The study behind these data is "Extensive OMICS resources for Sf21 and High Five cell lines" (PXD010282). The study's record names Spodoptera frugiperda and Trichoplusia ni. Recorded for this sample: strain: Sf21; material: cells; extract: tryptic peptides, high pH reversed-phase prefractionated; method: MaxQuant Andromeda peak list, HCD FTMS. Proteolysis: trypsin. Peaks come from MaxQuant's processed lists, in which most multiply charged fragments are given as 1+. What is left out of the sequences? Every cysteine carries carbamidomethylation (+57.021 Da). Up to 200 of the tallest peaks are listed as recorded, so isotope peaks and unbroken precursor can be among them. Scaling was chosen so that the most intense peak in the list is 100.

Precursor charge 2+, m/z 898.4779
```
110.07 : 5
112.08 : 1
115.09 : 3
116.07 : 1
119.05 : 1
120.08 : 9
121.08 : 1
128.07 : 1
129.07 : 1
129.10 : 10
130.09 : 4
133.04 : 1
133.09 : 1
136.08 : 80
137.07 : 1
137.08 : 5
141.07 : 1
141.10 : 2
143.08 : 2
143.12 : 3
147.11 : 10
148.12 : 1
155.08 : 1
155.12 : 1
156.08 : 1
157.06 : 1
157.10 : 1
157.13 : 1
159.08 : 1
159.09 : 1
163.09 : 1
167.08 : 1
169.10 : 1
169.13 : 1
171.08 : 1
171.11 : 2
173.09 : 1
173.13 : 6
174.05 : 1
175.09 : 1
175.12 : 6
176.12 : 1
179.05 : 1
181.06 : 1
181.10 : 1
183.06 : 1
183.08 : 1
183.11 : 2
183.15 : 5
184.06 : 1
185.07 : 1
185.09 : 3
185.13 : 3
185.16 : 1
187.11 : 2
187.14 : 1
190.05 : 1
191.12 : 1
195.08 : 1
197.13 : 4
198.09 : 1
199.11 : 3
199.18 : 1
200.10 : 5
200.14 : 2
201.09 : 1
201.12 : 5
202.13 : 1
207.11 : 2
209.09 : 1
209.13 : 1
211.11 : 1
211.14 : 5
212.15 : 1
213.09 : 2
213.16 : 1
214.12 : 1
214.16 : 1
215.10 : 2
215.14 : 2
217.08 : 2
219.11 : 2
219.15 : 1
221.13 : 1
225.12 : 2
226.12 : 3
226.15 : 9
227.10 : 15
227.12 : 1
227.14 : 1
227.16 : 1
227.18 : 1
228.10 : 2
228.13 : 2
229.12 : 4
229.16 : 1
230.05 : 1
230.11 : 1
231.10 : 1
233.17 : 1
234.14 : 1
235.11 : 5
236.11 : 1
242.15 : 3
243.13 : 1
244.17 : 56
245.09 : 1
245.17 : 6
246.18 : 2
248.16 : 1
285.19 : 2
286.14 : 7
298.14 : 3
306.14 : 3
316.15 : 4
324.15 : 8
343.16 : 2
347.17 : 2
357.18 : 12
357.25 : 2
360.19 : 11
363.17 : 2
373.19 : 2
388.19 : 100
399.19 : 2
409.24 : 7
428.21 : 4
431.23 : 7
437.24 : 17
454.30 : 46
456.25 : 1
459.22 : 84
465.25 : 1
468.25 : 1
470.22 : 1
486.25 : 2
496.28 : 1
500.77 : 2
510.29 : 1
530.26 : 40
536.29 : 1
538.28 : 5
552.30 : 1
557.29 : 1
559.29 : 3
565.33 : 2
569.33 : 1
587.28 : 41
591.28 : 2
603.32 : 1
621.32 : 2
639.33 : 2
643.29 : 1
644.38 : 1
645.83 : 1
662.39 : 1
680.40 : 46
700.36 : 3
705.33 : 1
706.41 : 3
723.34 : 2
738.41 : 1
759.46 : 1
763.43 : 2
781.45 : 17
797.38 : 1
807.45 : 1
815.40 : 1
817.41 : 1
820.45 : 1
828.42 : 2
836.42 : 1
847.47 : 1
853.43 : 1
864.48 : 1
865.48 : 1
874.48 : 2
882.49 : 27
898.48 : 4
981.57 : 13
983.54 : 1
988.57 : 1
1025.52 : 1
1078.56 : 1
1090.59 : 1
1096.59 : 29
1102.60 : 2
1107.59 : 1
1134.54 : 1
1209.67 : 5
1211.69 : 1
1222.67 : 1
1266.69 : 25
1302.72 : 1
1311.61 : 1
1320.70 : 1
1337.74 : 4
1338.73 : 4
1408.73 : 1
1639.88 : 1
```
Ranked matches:
  [Gln->pyro-Glu]-QIYAAGLDVTTPEPLPK: 0.99
Modified residues: cyclisation to pyroglutamate on the N-terminus
Calculated mass: 1794.9404 Da
Backbone bonds with an ion: 14 of 16
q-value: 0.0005
Interpreted peaks:
388.19: b3
459.22: b4
136.08: imm. Y
244.17: y2
680.40: y6
454.30: y4
587.28: b6
530.26: b5
1096.59: y10
882.49: y8
1266.69: y12
437.24: PEPL internal
781.45: y7
227.10: PE internal
981.57: y9
357.18: AGLD internal
360.19: a3
129.10: y1-H2O
147.11: y1
226.15: y2-H2O
324.15: PEP internal
431.23: a4
286.14: GLD internal
245.17: y2 M+1
173.13: VT-CO internal
137.08: imm. Y M+1
183.15: PL-CO internal
1209.67: y11
235.11: YA internal
200.10: AAG internal
201.12: VT internal
211.14: PL internal
898.48: precursor++
130.09: y1-NH3
1338.73: y13 M+1
1337.74: y13
229.12: LD internal
197.13: a2
316.15: DVT internal
306.14: YAA internal
199.11: TP internal
242.15: AGL internal
700.36: b7
559.29: a6
115.09: AA-CO internal
298.14: DVT-H2O internal
143.12: GL-CO internal
363.17: YAAG internal
143.08: AA internal
183.11: VT-H2O internal
187.11: DV-CO internal
207.11: b2-H2O
357.25: y3
565.33: y5-H2O
225.12: b2
171.11: GL internal
215.10: DV internal
763.43: y7-H2O
181.10: TP-H2O internal
129.07: AG internal
797.38: b8-H2O
662.39: y6-H2O
865.48: y8-H2O M+1
864.48: y8-H2O
236.11: YA internal M+1
1320.70: y13-NH3
815.40: b8
212.15: PL internal M+1
202.13: VT internal M+1
148.12: y1 M+1
227.14: y2-NH3
209.09: PE-H2O internal